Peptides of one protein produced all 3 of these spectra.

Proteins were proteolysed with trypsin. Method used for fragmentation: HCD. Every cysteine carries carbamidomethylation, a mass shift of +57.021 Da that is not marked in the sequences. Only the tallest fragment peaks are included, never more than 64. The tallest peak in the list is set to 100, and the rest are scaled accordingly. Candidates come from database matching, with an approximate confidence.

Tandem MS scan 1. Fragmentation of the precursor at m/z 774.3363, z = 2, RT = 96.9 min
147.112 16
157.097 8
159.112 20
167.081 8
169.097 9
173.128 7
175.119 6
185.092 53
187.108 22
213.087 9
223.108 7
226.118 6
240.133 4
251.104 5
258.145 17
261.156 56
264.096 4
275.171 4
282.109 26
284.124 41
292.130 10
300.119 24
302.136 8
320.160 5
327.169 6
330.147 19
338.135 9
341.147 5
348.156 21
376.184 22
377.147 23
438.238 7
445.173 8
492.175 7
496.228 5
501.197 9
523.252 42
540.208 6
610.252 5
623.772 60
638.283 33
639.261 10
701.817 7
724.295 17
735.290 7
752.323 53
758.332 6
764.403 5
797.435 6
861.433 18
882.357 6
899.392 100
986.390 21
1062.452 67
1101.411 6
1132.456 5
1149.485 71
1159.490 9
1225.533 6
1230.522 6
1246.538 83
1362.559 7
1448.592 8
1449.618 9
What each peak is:
  147.11 y1
  261.16 y2
  376.18 y3
  523.25 y4
  638.28 y5
  752.32 y6
  899.39 y7
  1062.45 y8
  1149.49 y9
  1246.54 y10
  623.77 y10^2+
  1448.59 y12
  187.11 b2
  302.14 b3
  735.29 y6-17
  882.36 y7-17
  1132.46 y9-17
  169.10 b2-18
  284.12 b3-18
  159.11 a2
  157.10 int. PS-28
  167.08 int. PS-18
  185.09 int. PS
  213.09 int. DP
  223.11 int. SY-28
  251.10 int. SY
  282.11 int. SDP-18
  300.12 int. SDP
  330.15 int. PSY-18
  348.16 int. PSY
  377.15 int. FND
  492.18 int. NDFD
  540.21 int. YFND
  724.30 int. PSYFND
Interpretation: VSDPSYFNDFDNK [99%]

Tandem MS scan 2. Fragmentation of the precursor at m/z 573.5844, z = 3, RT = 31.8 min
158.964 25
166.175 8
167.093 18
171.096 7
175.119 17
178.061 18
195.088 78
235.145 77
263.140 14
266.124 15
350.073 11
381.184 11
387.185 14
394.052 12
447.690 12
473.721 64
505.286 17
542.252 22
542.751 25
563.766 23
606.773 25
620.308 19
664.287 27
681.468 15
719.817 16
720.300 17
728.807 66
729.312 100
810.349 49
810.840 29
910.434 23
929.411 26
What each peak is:
  175.12 y1
  505.29 y4
  620.31 y5
  473.72 y8^2+
  542.25 y9^2+
  606.77 y10^2+
  664.29 y11^2+
  728.81 y12^2+
  263.14 b2
  929.41 y8-17
  720.30 y12-17^2+
  235.15 a2
  542.75 y9^2+ 13C
  729.31 y12^2+ 13C
Interpretation: VYEDEHPNDDSSRR [99%]

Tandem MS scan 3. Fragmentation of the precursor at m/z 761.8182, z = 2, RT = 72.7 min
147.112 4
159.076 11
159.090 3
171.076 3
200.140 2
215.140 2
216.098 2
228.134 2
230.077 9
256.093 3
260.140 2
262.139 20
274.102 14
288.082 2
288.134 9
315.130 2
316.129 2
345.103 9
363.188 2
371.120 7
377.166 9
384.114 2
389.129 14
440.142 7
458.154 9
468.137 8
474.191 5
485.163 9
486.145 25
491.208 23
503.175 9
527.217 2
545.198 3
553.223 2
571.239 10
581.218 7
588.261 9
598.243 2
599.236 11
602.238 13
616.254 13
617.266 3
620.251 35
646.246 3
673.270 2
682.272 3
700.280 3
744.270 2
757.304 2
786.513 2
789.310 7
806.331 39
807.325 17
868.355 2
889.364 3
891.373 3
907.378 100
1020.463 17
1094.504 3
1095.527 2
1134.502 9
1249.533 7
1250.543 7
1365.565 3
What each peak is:
  147.11 y1
  262.14 y2
  377.17 y3
  491.21 y4
  620.25 y5
  806.33 y6
  907.38 y7
  1020.46 y8
  1134.50 y9
  1249.53 y10
  159.08 b2
  274.10 b3
  389.13 b4
  503.18 b5
  616.25 b6
  602.24 y5-18
  789.31 y6-17
  889.36 y7-18
  256.09 b3-18
  371.12 b4-18
  485.16 b5-18
  486.15 b5-17
  598.24 b6-18
  599.24 b6-17
  700.28 b7-17
  588.26 a6
  200.14 int. NI-28
  215.14 int. IT
  228.13 int. NI
  230.08 int. DN
  260.14 int. TW-28
  288.08 int. GDD
  288.13 int. TW
  316.13 int. WE
  345.10 int. DDN
  545.20 int. WEND
  159.09 imm. W
  1250.54 y10 13C
Interpretation: TGDDNITWENDDK [99%]

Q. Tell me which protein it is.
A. LPS-assembly protein LptD (lptD, Q8XA13, Escherichia coli).

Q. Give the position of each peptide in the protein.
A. VYEDEHPNDDSSRR (297-310), VSDPSYFNDFDNK (334-346), TGDDNITWENDDK (590-602).

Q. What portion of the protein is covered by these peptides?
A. 40 of the 784 residues, or 5%.